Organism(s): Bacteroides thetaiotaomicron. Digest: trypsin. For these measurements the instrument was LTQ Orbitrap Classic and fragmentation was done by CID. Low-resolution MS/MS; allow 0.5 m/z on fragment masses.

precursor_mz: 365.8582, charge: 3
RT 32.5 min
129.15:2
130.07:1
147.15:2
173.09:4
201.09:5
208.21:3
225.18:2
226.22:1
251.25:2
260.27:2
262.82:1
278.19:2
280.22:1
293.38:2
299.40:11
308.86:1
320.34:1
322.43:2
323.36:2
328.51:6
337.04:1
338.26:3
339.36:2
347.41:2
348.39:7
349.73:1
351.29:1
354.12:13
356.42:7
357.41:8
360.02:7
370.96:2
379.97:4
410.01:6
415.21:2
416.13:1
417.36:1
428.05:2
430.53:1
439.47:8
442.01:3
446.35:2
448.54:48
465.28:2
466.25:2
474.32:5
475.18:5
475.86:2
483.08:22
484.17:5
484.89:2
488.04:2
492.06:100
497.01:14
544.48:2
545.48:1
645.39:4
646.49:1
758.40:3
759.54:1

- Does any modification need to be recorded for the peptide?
  No modification to report.

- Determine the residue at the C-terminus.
  That is lysine (K).

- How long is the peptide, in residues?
  Its length is 9 residues.

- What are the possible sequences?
  ISHLTEHMK
Confidence: 99%

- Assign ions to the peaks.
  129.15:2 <?>
130.07:1 <?>
147.15:2 <?>
173.09:4 <a2>
201.09:5 <b2>
208.21:3 <y3 2+>
225.18:2 <?>
226.22:1 <?>
251.25:2 <?>
260.27:2 <?>
262.82:1 <?>
278.19:2 <?>
280.22:1 <?>
293.38:2 <?>
299.40:11 <y7 3+>
308.86:1 <?>
320.34:1 <?>
322.43:2 <?>
323.36:2 <?>
328.51:6 <?>
337.04:1 <?>
338.26:3 <b3>
339.36:2 <?>
347.41:2 <?>
348.39:7 <?>
349.73:1 <?>
351.29:1 <?>
354.12:13 <?>
356.42:7 <?>
357.41:8 <?>
360.02:7 <p-H2O 3+>
370.96:2 <?>
379.97:4 <y6 2+>
410.01:6 <b7 2+>
415.21:2 <?>
416.13:1 <?>
417.36:1 <?>
428.05:2 <?>
430.53:1 <?>
439.47:8 <?>
442.01:3 <?>
446.35:2 <?>
448.54:48 <y7 2+>
465.28:2 <?>
466.25:2 <?>
474.32:5 <?>
475.18:5 <b8 2+>
475.86:2 <?>
483.08:22 <y8-H2O 2+ or y8-NH3 2+>
484.17:5 <?>
484.89:2 <?>
488.04:2 <?>
492.06:100 <y8 2+>
497.01:14 <?>
544.48:2 <?>
545.48:1 <?>
645.39:4 <y5>
646.49:1 <y5 M+1>
758.40:3 <y6>
759.54:1 <y6 M+1>

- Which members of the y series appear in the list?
  y3, y5, y6, y7 and y8.

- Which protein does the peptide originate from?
  Small ribosomal subunit protein uS15 (rpsO, Q8A418), residues 36 to 44.

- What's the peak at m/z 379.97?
  The peak at m/z 379.97 comes from y6 2+, that is, the last 6 residues (LTEHMK), charge 2+.